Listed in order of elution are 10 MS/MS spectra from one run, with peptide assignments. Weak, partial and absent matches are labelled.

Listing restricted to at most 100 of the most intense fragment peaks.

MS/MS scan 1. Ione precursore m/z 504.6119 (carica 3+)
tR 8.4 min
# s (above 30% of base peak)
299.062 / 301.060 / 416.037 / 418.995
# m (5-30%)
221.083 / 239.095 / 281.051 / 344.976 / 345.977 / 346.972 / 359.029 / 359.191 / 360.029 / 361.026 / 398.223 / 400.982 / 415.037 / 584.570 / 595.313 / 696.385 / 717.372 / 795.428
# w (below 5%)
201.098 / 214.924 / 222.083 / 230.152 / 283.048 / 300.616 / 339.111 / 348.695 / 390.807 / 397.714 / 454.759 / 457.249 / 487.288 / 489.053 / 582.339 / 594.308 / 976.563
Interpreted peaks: 359.191 = y3; 487.288 = y4; 717.372 = y6; 582.339 = b5; 696.385 = b6; 348.695 = b6++; 398.223 = b7++
Candidates, best first: {"GRPAK[Lactyl]NVETKPDK": "35%"}

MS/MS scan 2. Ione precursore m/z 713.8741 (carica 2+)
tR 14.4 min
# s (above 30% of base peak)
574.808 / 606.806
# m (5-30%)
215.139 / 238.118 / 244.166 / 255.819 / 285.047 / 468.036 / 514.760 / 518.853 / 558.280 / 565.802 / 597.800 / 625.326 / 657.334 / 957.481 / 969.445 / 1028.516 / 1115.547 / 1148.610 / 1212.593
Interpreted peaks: 244.166 = y2; 957.481 = y8; 1028.516 = y9; 514.760 = y9++; 1115.547 = y10; 558.280 = y10++; 1212.593 = y11; 606.806 = y11++; 657.334 = y12++; 215.139 = b2; 1148.610 = y11-CH4SO; 574.808 = y11-CH4SO++; 597.800 = y11-H2O++; 625.326 = y12-CH4SO++
Candidates, best first: {"LTPSAGK[Lactyl]AM[Oxidation]HTPK": "70%"}

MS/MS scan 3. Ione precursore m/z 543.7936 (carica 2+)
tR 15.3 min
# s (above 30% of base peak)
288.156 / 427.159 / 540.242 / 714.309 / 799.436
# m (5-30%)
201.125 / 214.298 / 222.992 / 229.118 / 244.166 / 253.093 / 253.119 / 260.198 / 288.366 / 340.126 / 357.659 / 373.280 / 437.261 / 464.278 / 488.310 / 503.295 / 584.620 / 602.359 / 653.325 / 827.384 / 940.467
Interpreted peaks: 260.198 = y2; 373.280 = y3; 488.310 = y4; 799.436 = y7; 288.156 = b2; 714.309 = b6; 357.659 = b6++; 827.384 = b7; 940.467 = b8; 201.125 = int DL-CO; 229.118 = int DL; 253.093 = int HD; 340.126 = int SHD; 427.159 = int SSHD
Candidates, best first: {"SK[Lactyl]SSHDLLK": "85%"}
Monoisotopic mass: 1085.5717 Da; Bond coverage: 5 of 8; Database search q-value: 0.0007; Taxon: Homo sapiens; Order not fixed by the main ion series: S1-K2, S3-H5

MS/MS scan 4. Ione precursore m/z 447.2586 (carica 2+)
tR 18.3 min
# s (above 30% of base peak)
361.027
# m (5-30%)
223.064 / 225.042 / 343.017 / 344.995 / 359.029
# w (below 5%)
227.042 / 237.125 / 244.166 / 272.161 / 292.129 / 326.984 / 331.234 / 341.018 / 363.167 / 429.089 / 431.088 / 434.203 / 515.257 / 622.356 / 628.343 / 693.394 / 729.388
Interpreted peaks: 331.234 = y3; 622.356 = y5; 693.394 = y6; 272.161 = b2; 729.388 = b6-H2O; 244.166 = a2
Candidates, best first: {"K[Lactyl]AYQALK": "40%"}

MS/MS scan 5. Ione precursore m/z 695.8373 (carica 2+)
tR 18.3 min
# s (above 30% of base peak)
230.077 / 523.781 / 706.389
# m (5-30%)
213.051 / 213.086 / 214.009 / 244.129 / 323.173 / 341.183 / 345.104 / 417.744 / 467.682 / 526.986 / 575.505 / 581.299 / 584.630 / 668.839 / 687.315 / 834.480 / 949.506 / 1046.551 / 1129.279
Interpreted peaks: 706.389 = y5; 834.480 = y6; 417.744 = y6++; 949.506 = y7; 1046.551 = y8; 523.781 = y8++; 581.299 = y9++; 230.077 = b2; 345.104 = b3; 213.051 = b2-NH3; 687.315 = precursor-NH3++; 213.086 = int DP; 244.129 = int DK; 341.183 = int PDK
Candidates, best first: {"NDDPDKPSFK[Lactyl]R": "85%"}
Monoisotopic mass: 1389.6525 Da; Bond coverage: 5 of 10; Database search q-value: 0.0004; Taxon: Homo sapiens; Order not fixed by the main ion series: N1-D2, P7-R11

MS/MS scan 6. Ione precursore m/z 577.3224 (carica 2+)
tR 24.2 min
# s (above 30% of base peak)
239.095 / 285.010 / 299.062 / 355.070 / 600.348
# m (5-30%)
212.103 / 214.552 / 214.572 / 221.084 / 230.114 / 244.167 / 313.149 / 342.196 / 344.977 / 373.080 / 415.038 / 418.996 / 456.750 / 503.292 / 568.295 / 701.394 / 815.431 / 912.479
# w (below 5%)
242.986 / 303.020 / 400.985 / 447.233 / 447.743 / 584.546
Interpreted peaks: 503.292 = y4; 600.348 = y5; 701.394 = y6; 815.431 = y7; 912.479 = y8; 456.750 = y8++; 342.196 = y6-H2O++; 447.743 = y8-H2O++; 313.149 = int PNT
Candidates, best first: {"GLAPNTPGK[Lactyl]AR": "85%"}
Monoisotopic mass: 1152.6251 Da; Bond coverage: 5 of 10; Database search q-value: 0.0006; Taxon: Homo sapiens; Order not fixed by the main ion series: G1-A3, G8-R11

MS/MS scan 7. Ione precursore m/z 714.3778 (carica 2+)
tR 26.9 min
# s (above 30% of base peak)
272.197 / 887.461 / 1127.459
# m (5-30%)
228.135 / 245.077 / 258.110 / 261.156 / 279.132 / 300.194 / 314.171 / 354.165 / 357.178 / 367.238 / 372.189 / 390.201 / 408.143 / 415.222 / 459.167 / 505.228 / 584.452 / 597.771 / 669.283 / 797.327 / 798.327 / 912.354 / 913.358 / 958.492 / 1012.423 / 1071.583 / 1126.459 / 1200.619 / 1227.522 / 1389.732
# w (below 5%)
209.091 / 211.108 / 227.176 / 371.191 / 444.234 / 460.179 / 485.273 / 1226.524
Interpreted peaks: 887.461 = y8; 444.234 = y8++; 958.492 = y9; 1071.583 = y10; 1200.619 = y11; 228.135 = b2; 357.178 = b3; 211.108 = b2-NH3; 314.171 = int ELA; 371.191 = int QEL
Candidates, best first: {"VQELAPASGEK[Lactyl]AR": "35%"}

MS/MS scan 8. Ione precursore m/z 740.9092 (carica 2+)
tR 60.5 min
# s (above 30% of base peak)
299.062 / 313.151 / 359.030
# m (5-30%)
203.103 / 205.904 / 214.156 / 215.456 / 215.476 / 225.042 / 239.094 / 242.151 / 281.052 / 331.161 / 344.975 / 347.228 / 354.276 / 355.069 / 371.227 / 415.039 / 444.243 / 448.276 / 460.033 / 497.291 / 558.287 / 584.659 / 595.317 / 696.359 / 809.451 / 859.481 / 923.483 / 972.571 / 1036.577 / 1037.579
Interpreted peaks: 347.228 = y2; 448.276 = y3; 595.317 = y4; 696.359 = y5; 809.451 = y6; 923.483 = y7; 1036.577 = y8; 203.103 = b2; 331.161 = b3; 444.243 = b4; 972.571 = y8-CH4SO; 313.151 = b3-H2O; 1037.579 = y8 isotope
Candidates, best first: {"TTQIINITM[Oxidation]TK[Lactyl]K with an M+1 precursor": "75%"}

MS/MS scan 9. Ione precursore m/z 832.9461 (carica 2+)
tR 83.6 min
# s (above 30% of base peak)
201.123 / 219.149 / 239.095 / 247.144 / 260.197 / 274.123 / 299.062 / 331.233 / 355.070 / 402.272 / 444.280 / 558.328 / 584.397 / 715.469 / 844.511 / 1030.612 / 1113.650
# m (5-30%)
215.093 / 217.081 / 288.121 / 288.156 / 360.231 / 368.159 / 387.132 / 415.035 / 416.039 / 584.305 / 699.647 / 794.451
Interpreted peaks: 260.197 = y2; 331.233 = y3; 402.272 = y4; 715.469 = y6; 844.511 = y7; 1030.612 = y9; 201.123 = b2; 288.156 = b3; 1113.650 = y10-CH4SO
Candidates, best first: {"SLSEAM[Oxidation]SVEK[Lactyl]IAAIK": "75%"}

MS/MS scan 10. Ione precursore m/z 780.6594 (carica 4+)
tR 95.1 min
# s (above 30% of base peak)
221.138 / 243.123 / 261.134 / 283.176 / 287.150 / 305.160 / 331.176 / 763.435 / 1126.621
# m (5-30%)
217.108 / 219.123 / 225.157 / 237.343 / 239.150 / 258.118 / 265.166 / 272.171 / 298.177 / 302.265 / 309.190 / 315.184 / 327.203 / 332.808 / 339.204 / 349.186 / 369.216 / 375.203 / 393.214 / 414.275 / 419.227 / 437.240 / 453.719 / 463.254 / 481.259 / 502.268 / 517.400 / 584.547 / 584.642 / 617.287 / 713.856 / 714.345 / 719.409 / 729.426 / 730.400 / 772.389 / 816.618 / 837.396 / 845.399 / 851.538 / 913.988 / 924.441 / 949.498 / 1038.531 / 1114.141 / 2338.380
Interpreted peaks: 272.171 = y2; 502.268 = y4; 617.287 = y5; 1126.621 = y10; 913.988 = y16++; 949.498 = y17++; 283.176 = b3; 837.396 = b9; 924.441 = b10; 243.123 = y4-NH3++; 265.166 = b3-H2O; 453.719 = b10-H2O++
Candidates, best first: {"KPGPSGPSESPK[Lactyl]AASDIWKPVLSIDTEPR with an M+1 precursor": "40%"}

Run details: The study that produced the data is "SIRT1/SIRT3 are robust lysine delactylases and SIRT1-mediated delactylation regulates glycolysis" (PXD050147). Material from Homo sapiens was analysed. Sample details: strain: HepG2; material: cells; health: hepatoblastoma; genotype: SIRT1 knockout; extract: lysine lactylation peptide enrichment (pan anti-Kla). Digestion enzyme: trypsin. MS/MS on Q Exactive HF, fragmentation by HCD.